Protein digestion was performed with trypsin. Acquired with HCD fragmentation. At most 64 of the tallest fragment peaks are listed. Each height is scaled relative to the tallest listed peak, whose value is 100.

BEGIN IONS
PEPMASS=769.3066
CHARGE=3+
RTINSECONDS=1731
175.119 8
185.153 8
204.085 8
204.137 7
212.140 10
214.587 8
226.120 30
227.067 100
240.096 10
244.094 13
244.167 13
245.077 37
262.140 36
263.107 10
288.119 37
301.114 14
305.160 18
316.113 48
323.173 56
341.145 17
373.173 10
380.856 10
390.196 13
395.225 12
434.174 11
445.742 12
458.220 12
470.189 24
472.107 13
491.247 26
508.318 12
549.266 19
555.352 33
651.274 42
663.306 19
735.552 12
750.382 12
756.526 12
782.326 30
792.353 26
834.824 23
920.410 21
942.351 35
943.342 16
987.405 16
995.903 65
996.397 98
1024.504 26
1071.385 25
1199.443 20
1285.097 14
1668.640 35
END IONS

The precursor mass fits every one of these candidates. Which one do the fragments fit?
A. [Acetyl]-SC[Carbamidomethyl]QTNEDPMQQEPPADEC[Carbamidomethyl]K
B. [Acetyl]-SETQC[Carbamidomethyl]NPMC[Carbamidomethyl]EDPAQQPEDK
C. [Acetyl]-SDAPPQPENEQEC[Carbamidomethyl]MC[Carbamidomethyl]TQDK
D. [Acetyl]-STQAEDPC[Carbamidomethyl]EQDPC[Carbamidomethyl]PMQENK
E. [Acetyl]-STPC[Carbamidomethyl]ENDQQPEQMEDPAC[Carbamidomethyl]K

Candidate C, [Acetyl]-SDAPPQPENEQEC[Carbamidomethyl]MC[Carbamidomethyl]TQDK. Matches (b and y ions) = 0 for A, 1 for B, 13 for C, 1 for D and 1 for E.

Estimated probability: 0.99
Peak identities:
226.120 → internal PQ
227.067 → b2-H2O
244.094 → internal EN
245.077 → b2
262.140 → y2
288.119 → a3
316.113 → b3
323.173 → internal PPQ
341.145 → internal PEN
373.173 → y3-NH3
390.196 → y3
470.189 → internal PENE
491.247 → y4
549.266 → internal PPQPE
651.274 → y5
663.306 → internal PPQPEN
782.326 → y6
834.824 → y13(2+)
942.351 → y7
987.405 → y16-NH3(2+)
995.903 → y16(2+)
996.397 → y16(2+)+i
1071.385 → y8
1199.443 → y9
1668.640 → y13